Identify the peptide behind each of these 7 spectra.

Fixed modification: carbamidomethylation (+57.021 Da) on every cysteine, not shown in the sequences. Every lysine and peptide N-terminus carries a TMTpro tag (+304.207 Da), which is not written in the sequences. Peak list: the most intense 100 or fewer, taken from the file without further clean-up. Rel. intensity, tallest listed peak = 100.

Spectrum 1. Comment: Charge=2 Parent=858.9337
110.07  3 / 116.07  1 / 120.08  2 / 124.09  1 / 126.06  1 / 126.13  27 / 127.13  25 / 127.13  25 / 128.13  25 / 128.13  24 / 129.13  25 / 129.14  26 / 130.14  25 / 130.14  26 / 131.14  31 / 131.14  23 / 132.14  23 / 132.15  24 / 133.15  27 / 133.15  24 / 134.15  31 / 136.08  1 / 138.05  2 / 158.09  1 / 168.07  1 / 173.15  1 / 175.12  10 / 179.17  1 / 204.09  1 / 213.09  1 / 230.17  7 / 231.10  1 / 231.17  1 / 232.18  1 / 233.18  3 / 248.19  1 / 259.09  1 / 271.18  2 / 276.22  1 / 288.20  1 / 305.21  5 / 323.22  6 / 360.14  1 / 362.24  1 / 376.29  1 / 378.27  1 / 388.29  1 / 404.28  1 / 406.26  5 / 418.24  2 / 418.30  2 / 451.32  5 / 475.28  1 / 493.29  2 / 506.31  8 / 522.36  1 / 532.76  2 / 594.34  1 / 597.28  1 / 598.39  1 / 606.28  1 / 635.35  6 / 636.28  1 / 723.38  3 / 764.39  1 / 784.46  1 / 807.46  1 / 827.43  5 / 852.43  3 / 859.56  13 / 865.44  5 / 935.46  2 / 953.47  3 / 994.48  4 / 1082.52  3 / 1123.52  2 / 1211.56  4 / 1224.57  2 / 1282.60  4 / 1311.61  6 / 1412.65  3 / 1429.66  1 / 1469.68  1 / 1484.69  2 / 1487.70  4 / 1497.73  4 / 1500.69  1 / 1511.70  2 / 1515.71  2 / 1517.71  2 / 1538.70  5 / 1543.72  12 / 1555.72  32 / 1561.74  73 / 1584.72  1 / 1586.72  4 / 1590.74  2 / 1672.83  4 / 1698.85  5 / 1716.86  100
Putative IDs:
- TSTEETEEAFLR | secure, 99%
Formula: C67[13C]7H118N16[15N]2O28 | Backbone bonds with an ion: 11 of 11 | Taxon: Python bivittatus
Assignments:
mz,ion
1716.86,parent
134.15,reporter ion
131.14,reporter ion
133.15,reporter ion
126.13,reporter ion
129.14,reporter ion
130.14,reporter ion
129.13,reporter ion
128.13,reporter ion
127.13,reporter ion
130.14,reporter ion
127.13,reporter ion
128.13,reporter ion
133.15,reporter ion
132.15,reporter ion
132.14,reporter ion
131.14,reporter ion
175.12,y1
506.31,y4
1311.61,y11
635.35,y5
305.21,cleaved tag
406.26,b1
865.44,y7
994.48,y8
1211.56,b8
1282.60,b9
953.47,b6
852.43,b5
723.38,b4
1082.52,b7
120.08,imm. F
1123.52,y9
935.46,b6-H2O
1224.57,y10
418.24,y3-NH3
493.29,b2
271.18,y2-NH3
1429.66,b10
158.09,y1-NH3
378.27,a1
594.34,b3
360.14,int TEE
288.20,y2
475.28,b2-H2O
764.39,y6

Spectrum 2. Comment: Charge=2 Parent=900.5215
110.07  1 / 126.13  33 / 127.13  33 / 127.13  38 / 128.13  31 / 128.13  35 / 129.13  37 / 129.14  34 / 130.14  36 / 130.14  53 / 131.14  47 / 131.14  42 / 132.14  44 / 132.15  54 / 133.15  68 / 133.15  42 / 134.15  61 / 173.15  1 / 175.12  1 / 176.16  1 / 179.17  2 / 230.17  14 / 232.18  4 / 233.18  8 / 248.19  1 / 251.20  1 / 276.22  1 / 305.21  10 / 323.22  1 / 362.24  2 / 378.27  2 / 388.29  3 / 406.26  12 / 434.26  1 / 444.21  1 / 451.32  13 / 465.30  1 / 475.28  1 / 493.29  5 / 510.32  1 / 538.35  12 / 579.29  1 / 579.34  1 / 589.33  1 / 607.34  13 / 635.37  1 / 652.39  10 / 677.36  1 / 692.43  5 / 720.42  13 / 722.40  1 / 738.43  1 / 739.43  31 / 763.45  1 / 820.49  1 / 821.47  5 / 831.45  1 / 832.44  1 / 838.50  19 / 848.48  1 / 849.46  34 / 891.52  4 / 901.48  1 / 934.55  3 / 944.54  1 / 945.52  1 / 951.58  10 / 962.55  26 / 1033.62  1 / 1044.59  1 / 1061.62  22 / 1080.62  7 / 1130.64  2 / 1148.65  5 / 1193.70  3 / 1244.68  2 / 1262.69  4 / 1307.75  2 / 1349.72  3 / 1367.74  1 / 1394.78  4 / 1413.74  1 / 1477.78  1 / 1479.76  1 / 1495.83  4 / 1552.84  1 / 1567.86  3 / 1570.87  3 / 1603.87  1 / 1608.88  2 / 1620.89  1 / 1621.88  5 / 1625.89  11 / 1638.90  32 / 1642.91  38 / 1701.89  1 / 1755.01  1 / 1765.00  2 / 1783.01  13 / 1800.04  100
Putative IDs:
- TSNLEIVSNSK | secure, 99%
Formula: C65[13C]14H136N16[15N]4O26 | Backbone bonds with an ion: 10 of 10 | Taxon: Python bivittatus
Assignments:
mz,ion
1800.04,parent
133.15,reporter ion
134.15,reporter ion
132.15,reporter ion
130.14,reporter ion
131.14,reporter ion
132.14,reporter ion
131.14,reporter ion
133.15,reporter ion
127.13,reporter ion
129.13,reporter ion
130.14,reporter ion
128.13,reporter ion
849.46,b5
129.14,reporter ion
126.13,reporter ion
127.13,reporter ion
128.13,reporter ion
739.43,y4
962.55,b6
1061.62,b7
838.50,y5
720.42,b4
607.34,b3
451.32,y1
538.35,y2
406.26,b1
951.58,y6
652.39,y3
305.21,cleaved tag
1080.62,y7
692.43,a4
821.47,y5-NH3
1148.65,b8
493.29,b2
1262.69,b9
1394.78,y10
891.52,parent-H2O(2+)
934.55,y6-NH3
1193.70,y8
1349.72,b10
378.27,a1
1307.75,y9
1130.64,b8-H2O
1244.68,b9-H2O
579.34,a3
1044.59,b7-NH3
635.37,y3-NH3
722.40,y4-NH3
1033.62,a7
475.28,b2-H2O
832.44,b5-NH3
831.45,b5-H2O
589.33,b3-H2O
444.21,int SNLE
820.49,y5-H2O
945.52,b6-NH3
465.30,a2
944.54,b6-H2O

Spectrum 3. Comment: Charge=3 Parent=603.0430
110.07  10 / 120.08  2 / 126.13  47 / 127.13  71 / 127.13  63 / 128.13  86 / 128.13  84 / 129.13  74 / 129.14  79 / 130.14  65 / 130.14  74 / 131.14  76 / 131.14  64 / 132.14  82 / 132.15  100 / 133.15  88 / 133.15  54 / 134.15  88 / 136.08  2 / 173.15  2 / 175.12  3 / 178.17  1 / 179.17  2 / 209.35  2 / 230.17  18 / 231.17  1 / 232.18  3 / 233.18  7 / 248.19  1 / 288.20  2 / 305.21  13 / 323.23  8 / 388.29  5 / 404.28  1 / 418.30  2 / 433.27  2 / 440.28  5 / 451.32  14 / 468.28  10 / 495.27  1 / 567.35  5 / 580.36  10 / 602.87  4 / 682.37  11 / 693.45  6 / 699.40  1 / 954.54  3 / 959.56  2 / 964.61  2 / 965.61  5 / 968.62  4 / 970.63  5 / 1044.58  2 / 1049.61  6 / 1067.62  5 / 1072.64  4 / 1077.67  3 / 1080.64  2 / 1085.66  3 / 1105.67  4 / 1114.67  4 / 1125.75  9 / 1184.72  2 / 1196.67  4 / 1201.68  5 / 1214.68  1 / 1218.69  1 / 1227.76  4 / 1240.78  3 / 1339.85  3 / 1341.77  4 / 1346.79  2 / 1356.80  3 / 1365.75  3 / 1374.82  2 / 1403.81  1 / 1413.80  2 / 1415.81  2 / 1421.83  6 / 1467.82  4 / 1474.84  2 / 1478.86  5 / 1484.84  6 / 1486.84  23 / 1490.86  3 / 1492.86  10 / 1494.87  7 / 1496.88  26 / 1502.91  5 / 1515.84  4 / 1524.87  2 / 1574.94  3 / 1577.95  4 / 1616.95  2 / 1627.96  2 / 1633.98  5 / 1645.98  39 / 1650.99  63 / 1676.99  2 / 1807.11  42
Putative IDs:
- YVDKIEK | secure, 99%
Formula: C65[13C]21H142N12[15N]6O22 | Backbone bonds with an ion: 6 of 6 | Taxon: Python bivittatus
Assignments:
mz,ion
132.15,reporter ion
134.15,reporter ion
133.15,reporter ion
128.13,reporter ion
128.13,reporter ion
132.14,reporter ion
129.14,reporter ion
131.14,reporter ion
129.13,reporter ion
130.14,reporter ion
127.13,reporter ion
130.14,reporter ion
131.14,reporter ion
127.13,reporter ion
133.15,reporter ion
126.13,reporter ion
1807.11,parent
451.32,y1
305.21,cleaved tag
682.37,b3
468.28,b1
580.36,y2
1125.75,y4
693.45,y3
567.35,b2
440.28,a1
1114.67,b4
1227.76,b5
1356.80,b6
1339.85,y6
1240.78,y5
136.08,imm. Y

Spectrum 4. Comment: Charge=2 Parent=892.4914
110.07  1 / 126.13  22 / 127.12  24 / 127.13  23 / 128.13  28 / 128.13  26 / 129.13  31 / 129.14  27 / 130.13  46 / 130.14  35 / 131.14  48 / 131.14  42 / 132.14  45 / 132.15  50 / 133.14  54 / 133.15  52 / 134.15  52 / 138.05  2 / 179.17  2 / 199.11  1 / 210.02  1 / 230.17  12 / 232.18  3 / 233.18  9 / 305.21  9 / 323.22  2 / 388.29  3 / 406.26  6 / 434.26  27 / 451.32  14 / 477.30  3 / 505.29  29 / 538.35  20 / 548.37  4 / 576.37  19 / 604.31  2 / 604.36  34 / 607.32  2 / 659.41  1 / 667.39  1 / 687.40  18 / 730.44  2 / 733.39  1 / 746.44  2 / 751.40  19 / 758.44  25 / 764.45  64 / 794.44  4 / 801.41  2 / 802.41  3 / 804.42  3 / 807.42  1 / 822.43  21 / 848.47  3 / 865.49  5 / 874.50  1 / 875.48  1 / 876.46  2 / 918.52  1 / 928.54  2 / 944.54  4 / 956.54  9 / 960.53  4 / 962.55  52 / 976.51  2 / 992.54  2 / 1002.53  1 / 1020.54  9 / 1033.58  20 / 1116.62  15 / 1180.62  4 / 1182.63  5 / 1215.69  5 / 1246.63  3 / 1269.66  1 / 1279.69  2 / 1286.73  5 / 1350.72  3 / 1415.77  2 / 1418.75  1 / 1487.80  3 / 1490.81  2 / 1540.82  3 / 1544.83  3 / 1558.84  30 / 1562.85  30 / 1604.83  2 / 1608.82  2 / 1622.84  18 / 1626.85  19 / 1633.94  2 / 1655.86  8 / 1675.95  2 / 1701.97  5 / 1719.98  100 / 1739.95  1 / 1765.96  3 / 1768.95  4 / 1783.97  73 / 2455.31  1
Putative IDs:
- EAVM(+15.99)APTPESK | secure, 99%
Formula: C65[13C]14H132N14[15N]4O25S | Backbone bonds with an ion: 10 of 10 | Taxon: Python bivittatus
Assignments:
mz,ion
1783.97,parent
764.45,y4
133.14,reporter ion
133.15,reporter ion
962.55,y6
134.15,reporter ion
132.15,reporter ion
131.14,reporter ion
130.13,reporter ion
132.14,reporter ion
131.14,reporter ion
130.14,reporter ion
604.36,b3
129.13,reporter ion
505.29,b2
128.13,reporter ion
434.26,b1
129.14,reporter ion
128.13,reporter ion
758.44,b5-CH4SO
127.12,reporter ion
127.13,reporter ion
126.13,reporter ion
822.43,b5
538.35,y2
1033.58,y7
751.40,b4
576.37,a3
687.40,b4-CH4SO
1116.62,y8-CH4SO
451.32,y1
1020.54,b7
956.54,b7-CH4SO
305.21,cleaved tag
406.26,a1
865.49,y5
1182.63,b9-CH4SO
1286.73,y10-CH4SO
1215.69,y9-CH4SO
1180.62,y8
794.44,a5
944.54,y6-H2O
848.47,y5-NH3
804.42,b5-H2O
477.30,a2
1350.72,y10
1246.63,b9
1279.69,y9
746.44,y4-H2O
992.54,a7
667.39,y3
199.11,int PT
1269.66,b10-CH4SO
733.39,b4-H2O
1002.53,b7-H2O

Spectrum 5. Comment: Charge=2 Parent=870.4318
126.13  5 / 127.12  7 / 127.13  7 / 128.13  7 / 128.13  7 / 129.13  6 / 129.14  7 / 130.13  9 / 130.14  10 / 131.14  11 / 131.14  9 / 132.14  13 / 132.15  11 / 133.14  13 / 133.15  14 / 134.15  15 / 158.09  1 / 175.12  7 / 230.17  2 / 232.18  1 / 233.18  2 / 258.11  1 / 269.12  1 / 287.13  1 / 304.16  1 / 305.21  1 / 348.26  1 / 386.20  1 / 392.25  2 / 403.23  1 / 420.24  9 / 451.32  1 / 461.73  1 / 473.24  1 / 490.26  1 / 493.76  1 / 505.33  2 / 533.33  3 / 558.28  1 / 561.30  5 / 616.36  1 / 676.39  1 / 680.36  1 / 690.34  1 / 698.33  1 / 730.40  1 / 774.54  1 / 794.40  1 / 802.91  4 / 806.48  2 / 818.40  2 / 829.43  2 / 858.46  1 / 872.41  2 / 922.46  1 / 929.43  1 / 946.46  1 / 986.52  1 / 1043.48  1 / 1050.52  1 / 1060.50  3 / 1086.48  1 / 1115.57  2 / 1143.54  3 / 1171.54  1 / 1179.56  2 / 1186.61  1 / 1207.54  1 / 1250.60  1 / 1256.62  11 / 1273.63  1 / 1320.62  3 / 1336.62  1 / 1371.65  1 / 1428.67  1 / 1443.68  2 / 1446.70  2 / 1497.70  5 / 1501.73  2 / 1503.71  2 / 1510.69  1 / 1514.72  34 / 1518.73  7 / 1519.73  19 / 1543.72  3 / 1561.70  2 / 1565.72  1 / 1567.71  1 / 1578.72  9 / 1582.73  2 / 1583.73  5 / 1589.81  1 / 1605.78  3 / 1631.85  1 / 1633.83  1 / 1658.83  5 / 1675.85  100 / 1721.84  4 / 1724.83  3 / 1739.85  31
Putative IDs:
- DLM(+15.99)NQQEASVER | probable, 90%
Formula: C64[13C]7H119N19[15N]2O27S | Backbone bonds with an ion: 11 of 11 | Taxon: Python bivittatus
Assignments:
mz,ion
1739.85,parent
134.15,reporter ion
133.15,reporter ion
132.14,reporter ion
133.14,reporter ion
132.15,reporter ion
1256.62,y11-CH4SO
131.14,reporter ion
130.14,reporter ion
420.24,b1
130.13,reporter ion
131.14,reporter ion
127.12,reporter ion
175.12,y1
128.13,reporter ion
128.13,reporter ion
127.13,reporter ion
129.14,reporter ion
129.13,reporter ion
126.13,reporter ion
561.30,y5
1060.50,y9
1320.62,y11
533.33,b2
1143.54,y10-CH4SO
392.25,a1
505.33,a2
1115.57,b7-CH4SO
1179.56,b7
818.40,y7
946.46,y8
680.36,b3
690.34,y6
490.26,y4
1050.52,b6
305.21,cleaved tag
616.36,b3-CH4SO
986.52,b6-CH4SO
1043.48,y9-NH3
858.46,b5-CH4SO
922.46,b5
730.40,b4-CH4SO
287.13,y2-NH3
794.40,b4
1207.54,y10
473.24,y4-NH3
1273.63,b9-CH4SO
403.23,y3
304.16,y2
929.43,y8-NH3
386.20,y3-NH3
1250.60,b8
158.09,y1-NH3

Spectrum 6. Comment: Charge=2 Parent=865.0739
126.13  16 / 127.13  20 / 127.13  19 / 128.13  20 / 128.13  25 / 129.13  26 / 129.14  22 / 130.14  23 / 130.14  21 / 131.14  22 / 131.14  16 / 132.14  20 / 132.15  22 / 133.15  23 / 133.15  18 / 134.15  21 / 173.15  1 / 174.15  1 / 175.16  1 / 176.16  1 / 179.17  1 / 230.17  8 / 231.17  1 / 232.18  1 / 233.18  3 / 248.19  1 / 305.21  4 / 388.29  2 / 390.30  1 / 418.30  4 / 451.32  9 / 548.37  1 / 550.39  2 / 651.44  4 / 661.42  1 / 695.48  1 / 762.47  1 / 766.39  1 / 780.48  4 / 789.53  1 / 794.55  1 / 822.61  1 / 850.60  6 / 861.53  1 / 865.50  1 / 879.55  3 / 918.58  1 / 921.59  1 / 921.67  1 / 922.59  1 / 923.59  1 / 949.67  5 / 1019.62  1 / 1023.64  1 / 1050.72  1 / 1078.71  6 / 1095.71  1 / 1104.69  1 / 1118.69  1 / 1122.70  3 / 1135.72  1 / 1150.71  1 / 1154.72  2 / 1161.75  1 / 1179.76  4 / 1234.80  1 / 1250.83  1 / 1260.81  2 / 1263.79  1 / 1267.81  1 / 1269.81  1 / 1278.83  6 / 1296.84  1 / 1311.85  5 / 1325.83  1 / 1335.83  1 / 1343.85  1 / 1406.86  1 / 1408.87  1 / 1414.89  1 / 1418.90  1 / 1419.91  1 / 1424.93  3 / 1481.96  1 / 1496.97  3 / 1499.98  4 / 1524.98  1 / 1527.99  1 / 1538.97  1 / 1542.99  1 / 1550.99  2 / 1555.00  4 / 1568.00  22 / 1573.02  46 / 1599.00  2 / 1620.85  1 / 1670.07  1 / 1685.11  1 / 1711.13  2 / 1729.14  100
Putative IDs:
- LKVETVK | secure, 99%
Formula: C61[13C]21H144N12[15N]6O20 | Backbone bonds with an ion: 6 of 6 | Taxon: Python bivittatus
Assignments:
mz,ion
1729.14,parent
129.13,reporter ion
128.13,reporter ion
130.14,reporter ion
133.15,reporter ion
129.14,reporter ion
131.14,reporter ion
132.15,reporter ion
130.14,reporter ion
134.15,reporter ion
127.13,reporter ion
128.13,reporter ion
132.14,reporter ion
127.13,reporter ion
133.15,reporter ion
131.14,reporter ion
126.13,reporter ion
451.32,y1
850.60,b2
1278.83,b6
1078.71,b4
1311.85,y6
949.67,b3
1179.76,b5
418.30,b1
651.44,y3
305.21,cleaved tag
780.48,y4
879.55,y5
550.39,y2
1260.81,b6-H2O
390.30,a1
1250.83,a6
921.67,a3
1161.75,b5-H2O
762.47,y4-H2O
822.61,a2
861.53,y5-H2O
1050.72,a4
661.42,int KVE

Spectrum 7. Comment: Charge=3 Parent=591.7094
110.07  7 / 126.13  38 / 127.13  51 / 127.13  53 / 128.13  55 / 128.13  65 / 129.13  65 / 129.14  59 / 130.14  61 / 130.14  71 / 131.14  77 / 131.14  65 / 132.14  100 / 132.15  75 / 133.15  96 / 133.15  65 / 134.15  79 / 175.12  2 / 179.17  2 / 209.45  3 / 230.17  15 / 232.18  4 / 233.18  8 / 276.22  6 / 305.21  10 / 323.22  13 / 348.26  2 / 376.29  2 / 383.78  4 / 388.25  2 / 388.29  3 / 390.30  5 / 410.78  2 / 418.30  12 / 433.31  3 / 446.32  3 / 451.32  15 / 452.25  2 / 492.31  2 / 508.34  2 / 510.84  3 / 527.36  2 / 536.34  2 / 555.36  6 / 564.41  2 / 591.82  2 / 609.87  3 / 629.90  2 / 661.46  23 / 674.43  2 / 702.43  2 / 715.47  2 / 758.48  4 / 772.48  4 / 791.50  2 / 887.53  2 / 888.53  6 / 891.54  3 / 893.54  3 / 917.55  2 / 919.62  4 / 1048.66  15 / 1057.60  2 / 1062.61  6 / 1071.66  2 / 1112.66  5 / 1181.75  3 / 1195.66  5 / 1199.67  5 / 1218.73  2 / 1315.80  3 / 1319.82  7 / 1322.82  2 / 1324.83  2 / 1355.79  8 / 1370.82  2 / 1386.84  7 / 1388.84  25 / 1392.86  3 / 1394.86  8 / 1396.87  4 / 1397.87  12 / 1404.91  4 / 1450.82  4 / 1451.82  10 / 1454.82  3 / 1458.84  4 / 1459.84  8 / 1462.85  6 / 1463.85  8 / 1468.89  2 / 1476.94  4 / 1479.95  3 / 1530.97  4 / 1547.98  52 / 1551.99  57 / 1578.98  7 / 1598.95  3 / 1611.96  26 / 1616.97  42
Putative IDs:
- M(+15.99)KVEPLK | probable, 90%
Formula: C62[13C]21H144N12[15N]6O20S | Backbone bonds with an ion: 5 of 6 | Taxon: Python bivittatus
Assignments:
mz,ion
132.14,reporter ion
133.15,reporter ion
134.15,reporter ion
131.14,reporter ion
132.15,reporter ion
130.14,reporter ion
128.13,reporter ion
129.13,reporter ion
133.15,reporter ion
131.14,reporter ion
130.14,reporter ion
129.14,reporter ion
128.13,reporter ion
127.13,reporter ion
127.13,reporter ion
126.13,reporter ion
661.46,y3
1048.66,b4-CH4SO
451.32,y1
305.21,cleaved tag
1112.66,b4
919.62,b3-CH4SO
772.48,y4-H2O
433.31,y1-H2O
564.41,y2
492.31,b3(2+)
452.25,b1

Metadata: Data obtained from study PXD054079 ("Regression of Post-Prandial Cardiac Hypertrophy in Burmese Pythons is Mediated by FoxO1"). The biological material was derived from Python bivittatus. The study asks how post-prandial cardiac hypertrophy in Burmese pythons regresses during fasting after a meal. Python ventricular tissue from several feeding timepoints (2 pythons per timepoint, 2 preparations per ventricle) was profiled by TMT-based proteomics alongside transcriptomics, and FoxO1 function was tested in cultured cardiomyocytes treated with post-fed python plasma. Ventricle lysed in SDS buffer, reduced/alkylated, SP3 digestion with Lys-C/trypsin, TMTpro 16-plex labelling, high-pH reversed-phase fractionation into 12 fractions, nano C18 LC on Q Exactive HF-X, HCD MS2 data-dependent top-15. Proteolytic enzyme: trypsin. Spectra were acquired on Q Exactive HF-X. Charge deconvolution was applied to those fragments whose charge was readable.